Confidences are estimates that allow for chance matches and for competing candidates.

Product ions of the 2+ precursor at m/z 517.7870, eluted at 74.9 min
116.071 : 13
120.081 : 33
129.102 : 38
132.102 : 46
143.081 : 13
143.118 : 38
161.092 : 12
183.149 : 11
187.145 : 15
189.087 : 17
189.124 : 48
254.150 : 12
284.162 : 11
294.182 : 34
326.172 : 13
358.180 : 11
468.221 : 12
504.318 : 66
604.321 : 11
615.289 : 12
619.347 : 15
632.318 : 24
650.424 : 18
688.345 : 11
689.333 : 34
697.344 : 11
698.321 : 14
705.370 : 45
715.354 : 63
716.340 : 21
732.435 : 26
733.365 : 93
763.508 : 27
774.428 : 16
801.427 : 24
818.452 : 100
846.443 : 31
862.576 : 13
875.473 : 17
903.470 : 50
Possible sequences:
  QERAFTLGL | 99%
Modifications: none; Formula: C46H75N13O14; Theoretical neutral mass: 1033.5556 Da; Precursor mass error: +3.7 ppm; Bond coverage: 4 of 8; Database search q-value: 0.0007; From protein: 26S proteasome non-ATPase regulatory subunit 13 (PSMD13, Q9UNM6); Position in protein: 194-202; Species: Homo sapiens; Neutral mass: 1033.559 Da; Residues whose order the peaks leave open: Q1-F5
Peak annotations:
- F immonium, 120.081
- y1+, 132.102
- y2+, 189.124
- b6-H2O++, 358.180
- b4-NH3+, 468.221
- a5+, 604.321
- b5-NH3+, 615.289
- b5+, 632.318
- a6+, 705.370
- b6-H2O+, 715.354
- b6-NH3+, 716.340
- b6+, 733.365
- a7+, 818.452
- b7+, 846.443
- a8+, 875.473
- b8+, 903.470

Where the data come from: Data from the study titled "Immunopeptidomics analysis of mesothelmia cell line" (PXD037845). Sample origin: Homo sapiens. A protease was not used on the sample before the peptides were measured. What were the spectra measured on? Orbitrap Fusion.